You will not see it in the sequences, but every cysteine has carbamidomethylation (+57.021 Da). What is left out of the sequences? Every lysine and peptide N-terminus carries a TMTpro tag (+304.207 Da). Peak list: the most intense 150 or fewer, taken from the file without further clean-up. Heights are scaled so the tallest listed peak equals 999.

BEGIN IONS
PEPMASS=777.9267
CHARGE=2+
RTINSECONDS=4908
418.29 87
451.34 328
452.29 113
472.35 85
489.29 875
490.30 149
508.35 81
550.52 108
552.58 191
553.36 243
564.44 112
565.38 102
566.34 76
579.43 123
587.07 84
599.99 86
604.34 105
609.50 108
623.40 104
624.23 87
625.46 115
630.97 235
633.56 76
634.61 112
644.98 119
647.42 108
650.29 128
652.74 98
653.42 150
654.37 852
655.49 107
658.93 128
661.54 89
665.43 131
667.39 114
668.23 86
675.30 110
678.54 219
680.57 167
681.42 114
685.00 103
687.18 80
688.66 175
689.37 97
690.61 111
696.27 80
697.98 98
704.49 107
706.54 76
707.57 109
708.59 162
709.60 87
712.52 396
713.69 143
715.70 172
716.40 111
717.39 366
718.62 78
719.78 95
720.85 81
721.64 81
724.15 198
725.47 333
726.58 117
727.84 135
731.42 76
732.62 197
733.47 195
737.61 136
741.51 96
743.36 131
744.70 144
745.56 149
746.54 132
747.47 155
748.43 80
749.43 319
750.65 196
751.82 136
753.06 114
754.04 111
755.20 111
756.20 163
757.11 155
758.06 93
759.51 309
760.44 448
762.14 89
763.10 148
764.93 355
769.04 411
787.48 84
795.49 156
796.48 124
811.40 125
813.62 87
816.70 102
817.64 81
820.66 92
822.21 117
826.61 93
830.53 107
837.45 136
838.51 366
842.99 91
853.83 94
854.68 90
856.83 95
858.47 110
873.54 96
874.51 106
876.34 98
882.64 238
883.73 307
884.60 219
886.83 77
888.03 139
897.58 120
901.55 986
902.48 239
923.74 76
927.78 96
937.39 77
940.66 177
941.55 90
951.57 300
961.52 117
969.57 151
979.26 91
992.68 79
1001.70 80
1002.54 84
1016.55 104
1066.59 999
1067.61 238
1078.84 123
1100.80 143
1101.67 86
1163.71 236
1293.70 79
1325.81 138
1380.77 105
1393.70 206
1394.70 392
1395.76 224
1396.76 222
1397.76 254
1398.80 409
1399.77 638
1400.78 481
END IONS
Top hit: SFDALLDNLSR
Match probability: 0.99
PTMs: only the fixed ones
Calculated mass: 1553.8374 Da
Precursor error: +0.9 ppm
Bond coverage: 9 of 10
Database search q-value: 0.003
Precursor neutral mass: 1553.839 Da
What each peak is:
  451.34 y8++
  489.29 y4
  490.30 y4 M+1
  604.34 y5
  654.37 b3
  655.49 b3 M+1
  717.39 y6
  725.47 b4
  726.58 b4 M+1
  769.04 parent-H2O++
  830.53 y7
  838.51 b5
  901.55 y8
  902.48 y8 M+1
  951.57 b6
  1016.55 y9
  1066.59 b7
  1067.61 b7 M+1
  1163.71 y10
  1293.70 b9
  1380.77 b10

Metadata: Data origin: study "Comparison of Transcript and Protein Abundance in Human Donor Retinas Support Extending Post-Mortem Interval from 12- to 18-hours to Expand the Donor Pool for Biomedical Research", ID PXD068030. Sample from Homo sapiens. Sample details: material: retina (macular punch inferior to fovea); mixed in multiplex: post-mortem interval 12 h and 18 h, 7 donors; fraction: high pH fraction 29% acetonitrile. Proteolytic enzyme: trypsin. Precursors were fragmented using CID; instrument: Orbitrap Eclipse. Fragments were measured at unit resolution, so match them within 0.5 m/z.